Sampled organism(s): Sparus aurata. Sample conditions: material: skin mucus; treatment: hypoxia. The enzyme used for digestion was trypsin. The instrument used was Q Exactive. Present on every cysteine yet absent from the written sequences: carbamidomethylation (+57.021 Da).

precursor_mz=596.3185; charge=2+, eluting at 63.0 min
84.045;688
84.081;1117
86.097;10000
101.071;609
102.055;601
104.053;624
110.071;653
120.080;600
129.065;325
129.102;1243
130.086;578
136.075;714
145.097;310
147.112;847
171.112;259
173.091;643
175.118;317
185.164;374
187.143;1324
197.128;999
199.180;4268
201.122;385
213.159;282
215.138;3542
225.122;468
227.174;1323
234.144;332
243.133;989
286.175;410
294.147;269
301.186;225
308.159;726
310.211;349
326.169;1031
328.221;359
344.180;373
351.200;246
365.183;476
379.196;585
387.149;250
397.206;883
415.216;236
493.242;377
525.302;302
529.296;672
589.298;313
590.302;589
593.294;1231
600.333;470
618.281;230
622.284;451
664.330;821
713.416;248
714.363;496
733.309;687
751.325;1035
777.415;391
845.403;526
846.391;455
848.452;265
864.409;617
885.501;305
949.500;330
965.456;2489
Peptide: IITLEEQMSK
Match confidence: 99%
Alternative assignments: none in contention
Mods: none
Formula: C51H90N12O18S
Precursor mass error: +0.6 ppm
Intensity explained: 71%
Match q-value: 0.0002
Protein: Coronin (CORO1C, A0A671X2Y6)
Organism: Sparus aurata
Neutral mass: 1190.622 Da
Matched peaks: y1 (147.112); y2 (234.144); y3 (365.183); y4 (493.242); y5 (622.284); y6 (751.325); y7 (864.409); y8 (965.456); b2 (227.174); b3 (328.221); y1-H2O (129.102); y1-NH3 (130.086); y6-H2O (733.309); y7-H2O (846.391); b3-H2O (310.211); a2 (199.180); internal IT-CO (187.143); internal IT-H2O (197.128); internal IT (215.138); internal LE-H2O (225.122); internal LE (243.133); internal TLE-H2O (326.169); internal TLE (344.180); internal EEQ (387.149); immonium E-H2O (84.045); immonium K-NH3 (84.081); immonium L/I (86.097); immonium Q (101.071); immonium E (102.055); immonium M (104.053)